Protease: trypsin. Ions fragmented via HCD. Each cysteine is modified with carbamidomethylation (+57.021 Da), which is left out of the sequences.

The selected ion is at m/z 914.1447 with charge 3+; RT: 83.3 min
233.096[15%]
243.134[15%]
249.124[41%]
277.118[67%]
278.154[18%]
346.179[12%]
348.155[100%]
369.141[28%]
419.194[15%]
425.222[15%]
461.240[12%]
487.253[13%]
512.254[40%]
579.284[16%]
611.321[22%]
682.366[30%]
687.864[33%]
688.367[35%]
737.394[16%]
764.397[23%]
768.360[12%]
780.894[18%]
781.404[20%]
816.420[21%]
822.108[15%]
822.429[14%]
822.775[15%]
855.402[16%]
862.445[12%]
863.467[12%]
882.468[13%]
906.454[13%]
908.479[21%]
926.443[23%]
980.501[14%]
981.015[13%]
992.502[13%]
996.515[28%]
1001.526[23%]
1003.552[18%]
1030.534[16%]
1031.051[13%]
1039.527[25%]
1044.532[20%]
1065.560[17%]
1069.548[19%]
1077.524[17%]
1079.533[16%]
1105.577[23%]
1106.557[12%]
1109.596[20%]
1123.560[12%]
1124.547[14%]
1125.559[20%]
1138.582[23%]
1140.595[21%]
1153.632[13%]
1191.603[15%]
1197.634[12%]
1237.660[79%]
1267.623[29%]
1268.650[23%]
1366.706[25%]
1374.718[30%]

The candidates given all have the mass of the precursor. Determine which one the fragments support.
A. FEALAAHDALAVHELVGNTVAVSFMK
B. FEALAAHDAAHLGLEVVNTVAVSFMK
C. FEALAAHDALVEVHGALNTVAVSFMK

C. Matched fragment ions of the b and y series: 17 for A, 16 for B and 27 for C.

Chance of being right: 99%
Peak identities: 249.124 a2; 277.118 b2; 278.154 y2; 348.155 b3; 419.194 b8-H2O²⁺; 425.222 y3; 461.240 b4; 512.254 y4; 611.321 y5; 682.366 y6; 687.864 y13²⁺; 688.367 y13²⁺ isotope; 737.394 y14²⁺; 764.397 y7-NH3; 780.894 b15²⁺; 816.420 b16²⁺; 822.108 y24³⁺; 855.402 b8; 882.468 y8; 908.479 p-NH3³⁺; 926.443 b9; 980.501 b19²⁺; 992.502 y19-NH3²⁺; 996.515 y9; 1039.527 b10; 1065.560 b21²⁺; 1069.548 y20²⁺; 1106.557 b22-NH3²⁺; 1109.596 y10; 1138.582 b11; 1140.595 y22²⁺; 1237.660 y12; 1267.623 b12; 1366.706 b13; 1374.718 y13